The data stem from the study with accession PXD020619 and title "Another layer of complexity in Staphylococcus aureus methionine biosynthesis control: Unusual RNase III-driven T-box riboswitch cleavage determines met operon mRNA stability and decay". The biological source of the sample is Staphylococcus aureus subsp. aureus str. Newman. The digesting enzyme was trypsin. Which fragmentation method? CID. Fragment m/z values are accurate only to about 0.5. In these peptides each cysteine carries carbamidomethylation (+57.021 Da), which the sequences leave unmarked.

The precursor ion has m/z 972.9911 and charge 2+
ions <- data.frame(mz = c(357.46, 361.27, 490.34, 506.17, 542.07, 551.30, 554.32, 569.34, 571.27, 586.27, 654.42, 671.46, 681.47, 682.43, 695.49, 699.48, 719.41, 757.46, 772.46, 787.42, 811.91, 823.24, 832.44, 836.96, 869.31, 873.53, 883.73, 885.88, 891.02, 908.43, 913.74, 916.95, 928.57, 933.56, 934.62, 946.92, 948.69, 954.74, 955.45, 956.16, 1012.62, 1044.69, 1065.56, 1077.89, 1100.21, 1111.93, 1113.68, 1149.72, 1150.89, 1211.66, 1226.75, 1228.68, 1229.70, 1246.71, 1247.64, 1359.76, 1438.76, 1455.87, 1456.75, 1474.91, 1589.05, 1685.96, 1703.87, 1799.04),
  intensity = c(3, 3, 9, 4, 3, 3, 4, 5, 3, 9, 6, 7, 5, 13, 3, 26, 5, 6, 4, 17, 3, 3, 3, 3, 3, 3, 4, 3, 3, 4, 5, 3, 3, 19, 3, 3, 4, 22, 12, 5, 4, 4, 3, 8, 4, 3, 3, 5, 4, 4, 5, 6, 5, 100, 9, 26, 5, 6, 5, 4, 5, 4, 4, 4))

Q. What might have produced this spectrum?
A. KIDNDLPSETLNDETIK - firm, 99%

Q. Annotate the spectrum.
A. y11 at 1246.71, b6 at 699.48, y12 at 1359.76, y8 at 933.56, b6-17 at 682.43, y11 13C at 1247.64, b5 at 586.27, y4 at 490.34, y11-18 at 1228.68, b13 at 1455.87, b5-17 at 569.34, b13-17 at 1438.76, y6 at 719.41, b11 at 1226.75, y10 at 1149.72, b6-18 at 681.47, b9 at 1012.62, y10 13C at 1150.89, y9-18 at 1044.69, y15 at 1703.87, y13 at 1474.91, y8 13C at 934.62, y7 at 832.44, y3 at 361.27, b10 at 1113.68

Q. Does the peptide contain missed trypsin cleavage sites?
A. 1, C-terminal to K1.